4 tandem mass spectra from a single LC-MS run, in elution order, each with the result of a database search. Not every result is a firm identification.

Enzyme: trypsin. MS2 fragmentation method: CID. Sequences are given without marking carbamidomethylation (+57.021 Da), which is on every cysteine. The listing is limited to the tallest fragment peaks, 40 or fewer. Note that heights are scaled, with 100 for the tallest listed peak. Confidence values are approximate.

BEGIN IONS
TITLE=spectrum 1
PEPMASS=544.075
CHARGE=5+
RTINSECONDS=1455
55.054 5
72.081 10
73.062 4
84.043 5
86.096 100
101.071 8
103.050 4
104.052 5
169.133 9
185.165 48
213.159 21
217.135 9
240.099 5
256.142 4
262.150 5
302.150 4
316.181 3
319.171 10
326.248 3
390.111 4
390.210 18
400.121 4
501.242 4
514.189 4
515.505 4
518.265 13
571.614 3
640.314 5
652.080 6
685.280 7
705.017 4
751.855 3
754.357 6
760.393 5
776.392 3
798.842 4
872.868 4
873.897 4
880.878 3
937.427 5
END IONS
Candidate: IVLM[Oxidation]PVHTDADIDKIQLEIQAGSR with a calcium ion in place of two protons (+37.947 Da); the site is not settled
Conf.: 35%
Fragment matches: 262.150: y2 +SR | 319.171: y3 +G | 390.210: y4 +A | 518.265: y5 +Q | 316.181: y6^2+ +I | 760.393: y7 +E | 213.159: b2 +IV | 326.248: b3 +L | 776.392: b20^3+ | 501.242: y5-17 | 185.165: a2 | 72.081: imm V | 84.043: imm E-18 | 86.096: imm L/I | 101.071: imm Q | 104.052: imm M

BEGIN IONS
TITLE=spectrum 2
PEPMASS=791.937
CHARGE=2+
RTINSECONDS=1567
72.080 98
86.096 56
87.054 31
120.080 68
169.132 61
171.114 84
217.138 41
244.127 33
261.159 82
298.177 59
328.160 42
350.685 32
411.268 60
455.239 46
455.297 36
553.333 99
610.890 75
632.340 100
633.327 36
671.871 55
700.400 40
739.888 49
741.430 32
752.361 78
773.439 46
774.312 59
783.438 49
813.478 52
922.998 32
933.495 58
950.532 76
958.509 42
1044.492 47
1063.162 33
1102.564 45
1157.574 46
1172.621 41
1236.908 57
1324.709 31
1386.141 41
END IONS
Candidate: TPVLAAFLHGISN[Deamidated]NK
Conf.: 70%
Other possibilities: TPVLAAFLHGISNN[Deamidated]K - 5%
Same sequence; the site is what is uncertain.
Fragment matches for the leading candidate: 261.159: y2 +NK | 633.327: y6 | 1172.621: y11 | 298.177: b3 +TPV | 411.268: b4 +L | 553.333: b6 +AA | 700.400: b7 +F | 813.478: b8 +L | 950.532: b9 +H | 244.127: y2-17 | 752.361: y7-18 | 171.114: a2 | 455.239: FLHG internal | 72.080: imm V | 86.096: imm L/I | 87.054: imm N | 120.080: imm F

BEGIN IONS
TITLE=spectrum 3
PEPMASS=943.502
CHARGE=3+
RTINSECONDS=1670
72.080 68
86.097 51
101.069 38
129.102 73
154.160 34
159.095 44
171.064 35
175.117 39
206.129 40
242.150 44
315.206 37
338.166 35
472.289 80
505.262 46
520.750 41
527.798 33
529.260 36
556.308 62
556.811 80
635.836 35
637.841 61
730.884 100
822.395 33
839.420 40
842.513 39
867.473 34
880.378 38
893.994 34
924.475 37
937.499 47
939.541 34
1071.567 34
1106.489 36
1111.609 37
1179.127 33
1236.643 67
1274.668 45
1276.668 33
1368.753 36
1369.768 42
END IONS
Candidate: LDKDTLQN[Deamidated]VLQVWYGPDEKIPSIR
Conf.: 35%
Other possibilities: LDKDTLQNVLQ[Deamidated]VWYGPDEKIPSIR - 25%; LDKDTLQ[Deamidated]NVLQVWYGPDEKIPSIR - 15%
Same sequence; the site is what is uncertain.
Fragment matches for the leading candidate: 175.117: y1 +R | 472.289: y4 +PSI | 842.513: y7 +EKI | 527.798: y9^2+ +PD | 1111.609: y10 +G | 556.308: y10^2+ | 1274.668: y11 +Y | 637.841: y11^2+ | 730.884: y12^2+ +W | 1236.643: y21^2+ | 1368.753: b12 | 1179.127: b20^2+ | 939.541: y8-18 | 937.499: precursor-18^3+ | 242.150: LQ internal | 72.080: imm V | 86.097: imm L/I | 101.069: imm Q | 556.811: y10^2+ isotope | 1369.768: b12 isotope

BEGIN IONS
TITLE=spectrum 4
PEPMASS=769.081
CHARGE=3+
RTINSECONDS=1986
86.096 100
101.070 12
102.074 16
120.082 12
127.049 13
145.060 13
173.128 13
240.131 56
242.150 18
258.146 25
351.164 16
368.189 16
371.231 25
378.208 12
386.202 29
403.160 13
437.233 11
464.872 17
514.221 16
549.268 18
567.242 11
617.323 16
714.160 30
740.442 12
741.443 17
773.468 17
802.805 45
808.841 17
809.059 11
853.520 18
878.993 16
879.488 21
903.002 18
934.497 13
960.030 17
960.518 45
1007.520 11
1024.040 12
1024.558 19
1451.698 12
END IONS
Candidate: GSLQYQFGSELLQ[Deamidated]LPVHLFK
Conf.: 40%
Other possibilities: GSLQYQ[Deamidated]FGSELLQLPVHLFK - 30%; GSLQYQFGSELLQLPVHLFK as its M+1 isotope - 5%
Fragment matches for the leading candidate: 740.442: y6 | 853.520: y7 +L | 878.993: y15^2+ | 960.518: y16^2+ +Y | 1024.558: y17^2+ +Q | 145.060: b2 +GS | 258.146: b3 +L | 386.202: b4 +Q | 549.268: b5 +Y | 127.049: b2-18 | 240.131: b3-18 | 368.189: b4-18 | 242.150: LQ internal | 86.096: imm L/I | 101.070: imm Q | 120.082: imm F | 879.488: y15^2+ isotope